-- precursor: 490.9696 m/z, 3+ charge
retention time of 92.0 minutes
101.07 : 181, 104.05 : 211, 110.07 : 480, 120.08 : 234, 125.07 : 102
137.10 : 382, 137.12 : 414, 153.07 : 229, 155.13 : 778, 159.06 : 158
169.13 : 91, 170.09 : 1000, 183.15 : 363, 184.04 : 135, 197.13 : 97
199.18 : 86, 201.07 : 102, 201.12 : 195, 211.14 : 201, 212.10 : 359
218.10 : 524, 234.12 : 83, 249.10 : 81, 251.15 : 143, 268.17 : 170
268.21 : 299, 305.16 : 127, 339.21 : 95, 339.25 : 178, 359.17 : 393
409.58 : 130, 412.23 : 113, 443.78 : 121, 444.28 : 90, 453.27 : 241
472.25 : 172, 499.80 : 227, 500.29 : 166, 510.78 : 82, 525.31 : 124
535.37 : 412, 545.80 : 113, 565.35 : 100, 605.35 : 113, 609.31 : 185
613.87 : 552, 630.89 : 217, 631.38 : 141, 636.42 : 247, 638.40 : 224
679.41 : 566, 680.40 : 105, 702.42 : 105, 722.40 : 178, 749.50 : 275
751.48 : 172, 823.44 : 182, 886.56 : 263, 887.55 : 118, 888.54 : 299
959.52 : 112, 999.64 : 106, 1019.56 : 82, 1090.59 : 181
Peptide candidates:
1) IPNFLHLTPVAIK[Label:13C(6)15N(2)] | very strong
Modified residues: a heavy SILAC label on K13; Molecular formula: C65[13C]6H115N15[15N]2O16; Error: +1.4 ppm; Explained intensity: 46%; Cleavages seen: 10 of 12; Organism: Homo sapiens; Precursor neutral mass: 1469.887 Da; Residues whose order the peaks leave open: N3-F4, P9-V10
Ion assignments:
155.13,y1
679.41,y12++
110.07,immonium H
137.12,y1-H2O
535.37,y5
359.17,internal PNF
183.15,a2
268.21,y2
749.50,y7
886.56,y8
636.42,y6
453.27,y12+++
120.08,immonium F
630.89,y11++
211.14,b2
609.31,internal PNFLH
339.25,y3
722.40,b6
472.25,b4
268.17,internal PVA
443.78,y8++
999.64,y9
565.35,y10-NH3++

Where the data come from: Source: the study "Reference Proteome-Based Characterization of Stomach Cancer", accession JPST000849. The biological source of the sample is Homo sapiens. Experimental condition: strain: SNU-1; material: cells; health: stomach cancer; fraction: fraction 7. Digestion enzyme: trypsin. Recorded with HCD fragmentation (instrument: Q Exactive).